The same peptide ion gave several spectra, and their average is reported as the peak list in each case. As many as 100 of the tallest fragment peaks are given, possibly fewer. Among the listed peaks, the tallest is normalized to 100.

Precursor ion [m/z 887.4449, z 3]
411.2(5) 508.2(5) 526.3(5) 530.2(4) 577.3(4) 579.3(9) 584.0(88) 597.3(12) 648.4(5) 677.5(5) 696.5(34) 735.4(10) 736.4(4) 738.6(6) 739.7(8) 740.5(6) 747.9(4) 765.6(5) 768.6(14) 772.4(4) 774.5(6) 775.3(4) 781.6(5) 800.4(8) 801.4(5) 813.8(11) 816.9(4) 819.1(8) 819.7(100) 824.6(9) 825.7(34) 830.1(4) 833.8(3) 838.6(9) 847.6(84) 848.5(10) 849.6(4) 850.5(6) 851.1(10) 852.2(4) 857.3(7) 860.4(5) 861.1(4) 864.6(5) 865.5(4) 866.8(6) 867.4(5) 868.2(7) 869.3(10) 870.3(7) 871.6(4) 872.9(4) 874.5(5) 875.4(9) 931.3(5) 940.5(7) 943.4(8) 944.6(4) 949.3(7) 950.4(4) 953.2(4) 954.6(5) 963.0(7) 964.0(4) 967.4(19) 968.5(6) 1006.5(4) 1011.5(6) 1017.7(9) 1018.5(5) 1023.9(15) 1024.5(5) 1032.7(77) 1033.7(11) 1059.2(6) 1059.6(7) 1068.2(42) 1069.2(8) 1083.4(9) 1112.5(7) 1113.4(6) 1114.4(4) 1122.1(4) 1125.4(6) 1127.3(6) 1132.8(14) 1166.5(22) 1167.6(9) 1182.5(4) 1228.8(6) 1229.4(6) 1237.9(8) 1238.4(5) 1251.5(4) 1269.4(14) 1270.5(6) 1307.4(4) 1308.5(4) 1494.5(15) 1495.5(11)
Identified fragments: y10 1166.5; y10++ 584.0; y12++ 696.5; y14++ 768.6; y16++ 847.6; y18++ 940.5; y20++ 1032.7; y21++ 1068.2; y22++ 1132.8; b5 526.3; b6 597.3; b10 967.4; b11 1024.5; b12 1125.4; b13 1182.5; b14 1269.4; b16 1494.5; y16-H2O++ 838.6; b5-H2O 508.2; b6-H2O 579.3; y20-NH3++ or y20-H2O++ 1023.9; b10 M+1 968.5; y10 M+1 1167.6; b14 M+1 1270.5; b16 M+1 1495.5
Call: SVPLEAPSSVGTGSPQPPSFTYAQQK, 99%
Modifications: none | Chemical formula: C118H182N30O40 | Calculated mass: 2659.3130 Da | Matched intensity: 49% | Cleavages seen: 10 of 25 | Stretches of unproven order: S1-L4, P7-S8, S9-V10, P15-Q16, P17-K26

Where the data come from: Sample species: Rattus norvegicus. How were the ions fragmented? By CID. Fragments were measured at unit resolution, so match them within 0.5 m/z.